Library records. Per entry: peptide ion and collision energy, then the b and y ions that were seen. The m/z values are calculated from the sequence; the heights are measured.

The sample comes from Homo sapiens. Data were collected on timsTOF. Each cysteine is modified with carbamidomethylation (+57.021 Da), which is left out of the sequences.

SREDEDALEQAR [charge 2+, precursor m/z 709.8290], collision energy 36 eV
373.183	10	b3
374.215	26	y3
488.210	33	b4
503.257	35	y4
616.341	14	y5
617.253	17	b5
687.378	100	y6
732.279	29	b6
802.405	58	y7
803.317	22	b7
916.401	23	b8
931.448	23	y8
1045.443	19	b9
1046.475	24	y9
1173.502	18	b10
1175.517	5	y10
1244.539	11	b11

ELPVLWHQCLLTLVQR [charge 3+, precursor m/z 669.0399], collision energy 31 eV
303.178	24	y2
340.187	46	b3
402.246	89	y3
439.255	23	b4
515.330	32	y4
565.821	25	y9++
582.287	47	b9++
616.378	100	y5
634.351	65	y10++
727.390	98	y11++
729.462	32	y6
783.932	65	y12++
833.466	45	y13++
842.546	26	y7
881.993	56	y14++
1002.576	29	y8
1130.635	11	y9
1267.694	49	y10

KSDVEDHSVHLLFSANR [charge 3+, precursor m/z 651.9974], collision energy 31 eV
216.134	75	b2
331.161	56	b3
360.199	17	y3
430.230	17	b4
447.231	70	y4
449.699	39	b8++
479.267	62	y8++
499.233	49	b9++
528.801	45	y9++
559.272	28	b5
567.762	42	b10++
572.317	62	y10++
594.299	62	y5
624.304	89	b11++
640.847	78	y11++
674.299	46	b6
680.846	55	b12++
698.360	32	y12++
707.383	47	y6
754.381	38	b13++
762.881	38	y13++
797.897	50	b14++
811.358	26	b7
812.416	53	y14++
820.468	67	y7
869.929	39	y15++
898.390	38	b8
913.445	100	y16++
957.526	15	y8
997.458	26	b9
1056.595	33	y9

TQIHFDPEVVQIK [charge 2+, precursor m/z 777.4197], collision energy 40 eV
343.198	65	b3
388.255	27	y3
480.257	100	b4
487.324	68	y4
627.325	65	b5
742.352	95	b6
812.488	40	y7
968.447	69	b8
1067.516	25	b9
1407.727	30	b12

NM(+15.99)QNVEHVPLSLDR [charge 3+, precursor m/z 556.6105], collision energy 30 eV
262.086	30	b2
350.703	30	y6++
435.182	23	b7++
468.767	29	y8++
490.262	37	y4
504.187	32	b4
533.288	24	y9++
603.255	16	b5
603.346	36	y5
639.844	17	y11++
700.399	100	y6
703.873	30	y12++
732.298	15	b6
747.356	9	b13++
777.391	25	y13++
799.467	17	y7
869.357	26	b7
936.526	7	y8
1065.569	10	y9

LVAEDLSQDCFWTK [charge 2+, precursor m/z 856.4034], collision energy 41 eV
213.160	24	b2
248.160	27	y2
284.197	46	b3
413.239	47	b4
434.240	51	y3
528.266	50	b5
581.308	29	y4
641.350	19	b6
728.383	23	b7
741.339	26	y5
856.366	35	y6
856.441	100	b8
971.468	25	b9
984.424	37	y7
1071.456	47	y8
1131.499	27	b10
1184.541	23	y9
1278.567	21	b11
1299.567	32	y10
1428.610	5	y11
1499.647	31	y12

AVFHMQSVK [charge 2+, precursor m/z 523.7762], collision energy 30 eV
246.181	93	y2
455.240	48	b4
461.272	85	y4
586.281	68	b5
592.312	100	y5
714.339	46	b6
729.371	70	y6
876.440	69	y7

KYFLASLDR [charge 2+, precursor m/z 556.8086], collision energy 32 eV
292.166	36	b2
439.234	58	b3
490.262	24	y4
561.299	14	y5
623.355	18	b5
674.383	34	y6
821.452	100	y7
984.515	26	y8

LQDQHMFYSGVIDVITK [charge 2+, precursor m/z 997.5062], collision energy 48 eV
460.313	71	y4
485.235	100	b4
575.340	90	y5
622.294	97	b5
753.335	78	b6
787.492	88	y7
844.514	63	y8
900.403	42	b7
1094.609	62	y10
1241.678	45	y11

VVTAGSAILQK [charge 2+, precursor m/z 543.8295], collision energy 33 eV
199.144	100	b2
275.171	80	y2
300.192	92	b3
371.229	20	b4
388.255	57	y3
501.340	83	y4
515.282	55	b6
572.377	85	y5
586.320	40	b7
659.409	56	y6
699.404	46	b8
716.430	66	y7
787.467	79	y8
888.515	96	y9
987.583	23	y10

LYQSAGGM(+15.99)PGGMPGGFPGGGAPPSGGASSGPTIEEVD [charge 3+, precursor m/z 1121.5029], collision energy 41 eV
233.113	36	y2
362.156	37	y3
491.198	26	y4
492.245	6	b4
563.282	45	b5
604.282	30	y5
802.383	53	y7
824.361	100	b8
859.404	50	y8
921.413	30	b9
946.436	35	y9
978.435	17	b10
1033.468	26	y10
1035.456	30	b11
1161.527	39	y12
1166.497	64	b12
1499.686	26	y16
1524.661	12	b16

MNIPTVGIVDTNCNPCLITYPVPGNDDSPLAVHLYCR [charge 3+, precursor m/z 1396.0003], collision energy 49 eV
748.356	50	y5
826.449	55	b8
847.424	47	y6
857.404	86	y15++
955.465	100	y17++
1616.749	57	y14

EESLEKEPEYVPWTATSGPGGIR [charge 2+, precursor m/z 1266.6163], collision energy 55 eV
459.209	74	b4
716.346	50	b6
744.400	59	y8
845.389	38	b7
1071.484	68	b9
1199.617	68	y12
1234.547	24	b10
1333.616	100	b11
1461.749	31	y14

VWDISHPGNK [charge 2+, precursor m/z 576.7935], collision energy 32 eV
286.155	60	b2
401.182	35	b3
415.230	89	y4
552.289	43	y5
639.321	76	y6
738.357	23	b6
752.405	77	y7
867.432	100	y8
1053.511	36	y9